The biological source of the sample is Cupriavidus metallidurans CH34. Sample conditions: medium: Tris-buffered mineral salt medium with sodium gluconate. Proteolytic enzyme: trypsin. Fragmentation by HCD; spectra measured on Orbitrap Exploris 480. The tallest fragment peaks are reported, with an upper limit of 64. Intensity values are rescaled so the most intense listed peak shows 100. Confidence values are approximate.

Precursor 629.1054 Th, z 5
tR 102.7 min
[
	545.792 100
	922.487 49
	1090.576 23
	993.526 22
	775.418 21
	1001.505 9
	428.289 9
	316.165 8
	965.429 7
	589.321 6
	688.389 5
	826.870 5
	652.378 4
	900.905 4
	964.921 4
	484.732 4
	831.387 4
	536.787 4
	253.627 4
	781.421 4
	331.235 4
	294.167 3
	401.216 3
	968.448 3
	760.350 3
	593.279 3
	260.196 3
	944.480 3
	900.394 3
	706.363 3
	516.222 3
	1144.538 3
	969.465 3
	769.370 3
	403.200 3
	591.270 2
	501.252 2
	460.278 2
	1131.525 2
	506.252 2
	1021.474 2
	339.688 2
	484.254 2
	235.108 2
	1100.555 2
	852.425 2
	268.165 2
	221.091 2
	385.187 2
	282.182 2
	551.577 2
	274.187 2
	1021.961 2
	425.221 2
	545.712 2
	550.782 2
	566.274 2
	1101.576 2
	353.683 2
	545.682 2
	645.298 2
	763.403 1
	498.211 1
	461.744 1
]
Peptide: HRPDSIFDYKYDDFELVGYESHPAIK (99%)
Modified residues: none
Molecular formula: C145H205N35O44
Matched intensity: 26%
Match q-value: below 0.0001
Protein: Thymidylate synthase (thyA, Q1LK81)
Species: Cupriavidus metallidurans
Observed mass: 3140.491 Da
Peak labels:
253.627,b(4)(2+)
260.196,y(2)
282.182,PAI internal
294.167,b(2)
331.235,y(3)
353.683,b(6)(2+)
428.289,y(4)
484.732,b(8)(2+)
501.252,y(9)(2+)
506.252,b(4)
550.782,y(10)(2+)
551.577,b(13)(3+)
566.274,b(9)(2+)
593.279,b(5)
652.378,y(6)
706.363,b(6)
760.350,b(12)-H2O(2+)
763.403,y(7)-H2O
769.370,b(12)(2+)
781.421,y(7)
826.870,b(13)(2+)
900.394,b(14)(2+)
944.480,y(8)
964.921,b(15)(2+)
965.429,b(15)(2+)+i
968.448,b(8)
1001.505,y(9)
1021.474,b(16)(2+)
1100.555,y(10)
1131.525,b(9)